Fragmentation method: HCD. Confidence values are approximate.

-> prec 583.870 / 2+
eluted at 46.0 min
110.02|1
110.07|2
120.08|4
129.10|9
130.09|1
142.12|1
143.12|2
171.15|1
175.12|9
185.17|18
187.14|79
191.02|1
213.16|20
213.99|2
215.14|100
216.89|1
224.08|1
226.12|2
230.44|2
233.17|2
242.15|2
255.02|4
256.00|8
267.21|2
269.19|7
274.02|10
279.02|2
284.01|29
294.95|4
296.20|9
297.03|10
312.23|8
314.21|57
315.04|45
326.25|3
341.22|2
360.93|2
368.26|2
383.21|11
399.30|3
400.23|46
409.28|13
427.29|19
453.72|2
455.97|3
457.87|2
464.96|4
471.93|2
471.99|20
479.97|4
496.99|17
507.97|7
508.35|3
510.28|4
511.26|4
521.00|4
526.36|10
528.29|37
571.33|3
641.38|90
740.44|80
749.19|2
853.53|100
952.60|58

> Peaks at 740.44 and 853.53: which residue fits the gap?
The spacing comes out at 113.09. That corresponds to leucine or isoleucine (L/I), residue mass 113.08.

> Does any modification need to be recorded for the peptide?
No modification to report.

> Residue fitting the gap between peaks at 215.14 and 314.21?
It works out to 99.07, which fits valine (V) (residue mass 99.07).

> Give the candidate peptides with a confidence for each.
1. TLVLVLQPQR	99%

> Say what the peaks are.
175.12 -> y_1, 185.17 -> internal-LV-CO, 187.14 -> a_2, 213.16 -> internal-LV, 215.14 -> b_2, 226.12 -> internal-QP, 242.15 -> internal-LQ, 296.20 -> b_3-H2O, 312.23 -> internal-VLV, 314.21 -> b_3, 326.25 -> internal-LVL, 383.21 -> y_3-NH3, 399.30 -> a_4, 400.23 -> y_3, 409.28 -> b_4-H2O, 427.29 -> b_4, 508.35 -> b_5-H2O, 510.28 -> y_4-H2O, 511.26 -> y_4-NH3, 526.36 -> b_5, 528.29 -> y_4, 641.38 -> y_5, 740.44 -> y_6, 853.53 -> y_7, 952.60 -> y_8

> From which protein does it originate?
Oxidized purine nucleoside triphosphate hydrolase (NUDT1, P36639), residues 8 to 17.